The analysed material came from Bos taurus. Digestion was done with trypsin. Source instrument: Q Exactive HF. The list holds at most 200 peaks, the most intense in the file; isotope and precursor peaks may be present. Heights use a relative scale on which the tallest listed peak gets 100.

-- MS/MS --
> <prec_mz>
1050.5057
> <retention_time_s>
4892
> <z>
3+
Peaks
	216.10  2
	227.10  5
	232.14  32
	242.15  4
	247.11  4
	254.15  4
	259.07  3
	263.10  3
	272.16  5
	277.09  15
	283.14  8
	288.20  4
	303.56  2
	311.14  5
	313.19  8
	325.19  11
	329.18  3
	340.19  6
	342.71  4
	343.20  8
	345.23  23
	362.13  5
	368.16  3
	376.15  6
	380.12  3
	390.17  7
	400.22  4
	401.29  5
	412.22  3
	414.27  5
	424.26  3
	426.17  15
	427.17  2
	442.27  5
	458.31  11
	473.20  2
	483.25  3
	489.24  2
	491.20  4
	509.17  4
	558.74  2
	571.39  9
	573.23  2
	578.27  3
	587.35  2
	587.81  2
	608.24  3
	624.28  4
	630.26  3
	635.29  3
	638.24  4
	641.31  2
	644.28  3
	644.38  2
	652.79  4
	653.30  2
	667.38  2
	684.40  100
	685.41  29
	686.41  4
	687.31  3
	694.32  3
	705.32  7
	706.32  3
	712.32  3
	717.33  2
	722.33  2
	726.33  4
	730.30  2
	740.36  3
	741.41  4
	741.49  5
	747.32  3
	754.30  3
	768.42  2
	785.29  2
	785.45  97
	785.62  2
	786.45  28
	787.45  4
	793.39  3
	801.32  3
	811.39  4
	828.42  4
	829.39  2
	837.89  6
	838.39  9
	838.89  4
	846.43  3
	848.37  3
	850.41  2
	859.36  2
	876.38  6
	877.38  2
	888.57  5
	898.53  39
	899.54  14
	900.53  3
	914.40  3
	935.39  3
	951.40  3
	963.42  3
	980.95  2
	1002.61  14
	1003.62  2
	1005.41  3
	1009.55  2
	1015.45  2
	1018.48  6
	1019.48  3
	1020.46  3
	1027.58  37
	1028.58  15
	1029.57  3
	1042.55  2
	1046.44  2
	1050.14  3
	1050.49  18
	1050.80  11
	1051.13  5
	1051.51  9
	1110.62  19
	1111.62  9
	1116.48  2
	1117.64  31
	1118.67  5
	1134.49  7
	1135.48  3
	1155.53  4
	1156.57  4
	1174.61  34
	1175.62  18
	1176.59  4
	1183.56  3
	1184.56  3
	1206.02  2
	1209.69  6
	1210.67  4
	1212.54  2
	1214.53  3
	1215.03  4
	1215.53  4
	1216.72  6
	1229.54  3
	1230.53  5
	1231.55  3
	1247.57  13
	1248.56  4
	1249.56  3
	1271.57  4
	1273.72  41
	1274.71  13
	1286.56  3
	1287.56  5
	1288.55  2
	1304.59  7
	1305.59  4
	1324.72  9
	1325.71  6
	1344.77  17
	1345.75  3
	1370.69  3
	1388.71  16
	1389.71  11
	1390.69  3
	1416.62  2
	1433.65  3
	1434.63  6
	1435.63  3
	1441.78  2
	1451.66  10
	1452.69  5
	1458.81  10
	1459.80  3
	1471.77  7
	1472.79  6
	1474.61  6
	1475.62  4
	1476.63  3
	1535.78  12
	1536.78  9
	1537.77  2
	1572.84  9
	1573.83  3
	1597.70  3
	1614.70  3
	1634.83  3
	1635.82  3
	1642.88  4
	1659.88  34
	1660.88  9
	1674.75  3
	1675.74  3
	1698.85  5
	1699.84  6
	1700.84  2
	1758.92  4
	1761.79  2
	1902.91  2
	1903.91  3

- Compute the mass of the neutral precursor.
  3148.495 Da, which is the difference m/z − 1.00728 multiplied by 3.

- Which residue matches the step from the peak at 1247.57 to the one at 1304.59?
  With a residue mass of 57.02, glycine (G) matches the gap of 57.02.

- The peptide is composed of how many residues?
  The peptide has 29 residues.

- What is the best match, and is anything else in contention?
  ALQSTGM(ox)GNSGNLGFYFDVM(ox)EITPEIIGR
Assignment confidence: 0.99

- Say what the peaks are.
  232.14 [y2], 345.23 [y3], 458.31 [y4], 587.35 [y5], 684.40 [y6], 342.71 [y6^2], 785.45 [y7], 898.53 [y8], 1027.58 [y9], 1174.61 [y10], 587.81 [y10^2], 1388.71 [y12], 1535.78 [y13], 1698.85 [y14], 1902.91 [y16], 313.19 [b3], 400.22 [b4], 705.32 [b7], 876.38 [b9], 963.42 [b10], 1134.49 [b12], 1247.57 [b13], 1304.59 [b14], 1451.66 [b15], 1614.70 [b16], 1761.79 [b17], 667.38 [y6-17], 768.42 [y7-17], 1110.62 [y10-64], 1209.69 [y11-64], 1370.69 [y12-18], 1471.77 [y13-64], 483.25 [b5-18], 687.31 [b7-18], 859.36 [b9-17], 1116.48 [b12-18], 1183.56 [b13-64], 1229.54 [b13-18], 1287.56 [b14-17], 1433.65 [b15-18], 1434.63 [b15-17], 1597.70 [b16-17], 216.10 [internal QS], 227.10 [internal PE], 242.15 [internal LQ], 247.11 [internal VM(ox)], 259.07 [internal M(ox)E-18], 263.10 [internal FD], 277.09 [internal M(ox)E], 283.14 [internal FY-28], 311.14 [internal FY], 329.18 [internal LQS], 340.19 [internal PEI], 368.16 [internal GFY], 376.15 [internal VM(ox)E], 390.17 [internal M(ox)EI], 426.17 [internal YFD], 489.24 [internal VM(ox)EI], 573.23 [internal FYFD], 427.17 [internal YFD 13C], 685.41 [y6 13C], 686.41 [y6 13C2], 706.32 [b7 13C], 786.45 [y7 13C], 787.45 [y7 13C2], 877.38 [b9 13C], 899.54 [y8 13C], 1028.58 [y9 13C], 1029.57 [y9 13C2], 1111.62 [y10-64 13C], 1135.48 [b12 13C], 1175.62 [y10 13C], 1184.56 [b13-64 13C], 1305.59 [b14 13C], 1389.71 [y12 13C], 1435.63 [b15-17 13C], 1472.79 [y13-64 13C], 1536.78 [y13 13C], 1699.84 [y14 13C], 1700.84 [y14 13C2], 1903.91 [y16 13C]
Probably mixed in: GLTAVSNNAGVDNFGLGLLLR, 2+, precursor 1051.07. Ions: 272.16 [b3], 288.20 [y2], 343.20 [b4], 401.29 [y3], 442.27 [b5], 571.39 [y5], 741.49 [y7], 828.42 [b9], 888.57 [y8], 1002.61 [y9], 1117.64 [y10], 1273.72 [y12], 1344.77 [y13], 1458.81 [y14], 1572.84 [y15], 1659.88 [y16]